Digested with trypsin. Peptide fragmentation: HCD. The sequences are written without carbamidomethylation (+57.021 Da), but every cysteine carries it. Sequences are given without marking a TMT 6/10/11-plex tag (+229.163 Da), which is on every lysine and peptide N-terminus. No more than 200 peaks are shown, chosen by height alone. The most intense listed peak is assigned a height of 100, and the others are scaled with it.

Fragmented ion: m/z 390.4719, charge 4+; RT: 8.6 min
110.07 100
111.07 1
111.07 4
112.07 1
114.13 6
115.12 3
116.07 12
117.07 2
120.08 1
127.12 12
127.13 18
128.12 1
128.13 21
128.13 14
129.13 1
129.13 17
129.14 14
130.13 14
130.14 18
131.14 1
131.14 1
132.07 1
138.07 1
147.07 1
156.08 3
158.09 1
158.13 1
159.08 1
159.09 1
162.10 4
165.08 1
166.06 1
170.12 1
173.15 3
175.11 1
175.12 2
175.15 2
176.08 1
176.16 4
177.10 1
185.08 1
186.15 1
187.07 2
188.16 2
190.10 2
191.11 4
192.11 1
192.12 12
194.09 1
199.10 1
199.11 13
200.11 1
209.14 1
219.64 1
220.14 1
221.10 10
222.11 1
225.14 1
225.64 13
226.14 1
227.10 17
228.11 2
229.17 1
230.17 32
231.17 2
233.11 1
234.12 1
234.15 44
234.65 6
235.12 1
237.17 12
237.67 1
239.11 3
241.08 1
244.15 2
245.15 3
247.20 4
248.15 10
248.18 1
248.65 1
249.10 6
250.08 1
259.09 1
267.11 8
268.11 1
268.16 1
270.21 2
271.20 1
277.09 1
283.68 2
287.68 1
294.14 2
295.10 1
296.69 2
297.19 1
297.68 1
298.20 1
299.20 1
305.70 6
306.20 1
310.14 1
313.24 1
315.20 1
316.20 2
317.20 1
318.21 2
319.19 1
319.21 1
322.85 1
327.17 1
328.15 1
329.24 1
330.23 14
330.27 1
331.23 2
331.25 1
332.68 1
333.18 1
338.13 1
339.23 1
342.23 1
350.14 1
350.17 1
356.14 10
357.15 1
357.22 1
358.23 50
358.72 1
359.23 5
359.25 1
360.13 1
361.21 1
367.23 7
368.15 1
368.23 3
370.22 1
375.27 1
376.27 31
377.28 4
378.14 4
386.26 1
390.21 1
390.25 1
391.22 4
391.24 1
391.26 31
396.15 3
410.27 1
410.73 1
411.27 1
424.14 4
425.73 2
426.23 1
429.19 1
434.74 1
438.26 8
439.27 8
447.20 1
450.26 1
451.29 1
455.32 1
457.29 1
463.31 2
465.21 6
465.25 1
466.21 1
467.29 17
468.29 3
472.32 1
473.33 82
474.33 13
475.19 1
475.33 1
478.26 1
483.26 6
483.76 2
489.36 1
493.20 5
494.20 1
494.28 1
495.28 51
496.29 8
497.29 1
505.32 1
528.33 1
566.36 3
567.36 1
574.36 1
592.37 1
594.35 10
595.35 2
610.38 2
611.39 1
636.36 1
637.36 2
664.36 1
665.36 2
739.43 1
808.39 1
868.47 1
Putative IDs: {"QHVPEEHPK": "99%"}
PTMs: only the fixed ones | Monoisotopic mass: 1557.8669 Da | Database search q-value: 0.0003 | Order taken from the database: none
Fragment ions:
- 110.07: immonium H
- 473.33: y2
- 495.28: b2
- 358.23: b1
- 230.17: whole tag
- 376.27: y1
- 128.13: reporter ion
- 127.13: reporter ion
- 130.14: reporter ion
- 467.29: a2
- 129.13: reporter ion
- 227.10: internal PE
- 128.13: reporter ion
- 330.23: a1
- 129.14: reporter ion
- 130.13: reporter ion
- 474.33: y2 M+1
- 199.11: internal PE-28
- 127.12: reporter ion
- 237.17: y2^2
- 356.14: internal PEE
- 248.15: b2^2
- 594.35: b3
- 267.11: internal EH
- 496.29: b2 M+1
- 249.10: internal EH-18
- 483.26: y6^2
- 305.70: y3^2
- 359.23: b1 M+1
- 493.20: internal PEEH
- 111.07: immonium H M+1
- 378.14: internal EEH-18
- 377.28: y1 M+1
- 239.11: internal EH-28
- 396.15: internal EEH
- 468.29: a2 M+1
- 566.36: a3
- 610.38: y3
- 483.76: y6^2 M+1
- 425.73: y5-18^2
- 595.35: b3 M+1
- 228.11: internal PE M+1
- 231.17: whole tag M+1
- 331.23: a1 M+1
- 248.65: b2^2 M+1
- 235.12: internal HP
- 410.73: b5^2
- 434.74: y5^2
- 475.33: y2 M+2
- 237.67: y2^2 M+1
- 259.09: internal EE
- 370.22: y4^2
- 361.21: y4-18^2
- 297.68: b3^2
- 868.47: y5
- 357.15: internal PEE M+1
- 739.43: y4
- 306.20: y3^2 M+1
- 200.11: internal PE-28 M+1
- 497.29: b2 M+2
- 128.12: reporter ion
- 592.37: y3-18
- 131.14: reporter ion
- 478.26: b2-17
- 241.08: internal EE-18
- 268.11: internal EH M+1
- 611.39: y3 M+1
- 494.20: internal PEEH M+1
- 338.13: internal PEE-18
- 129.13: reporter ion
- 131.14: reporter ion
- 455.32: y2-18
- 426.23: y5-18^2 M+1
- 359.25: y1-17
- 567.36: a3 M+1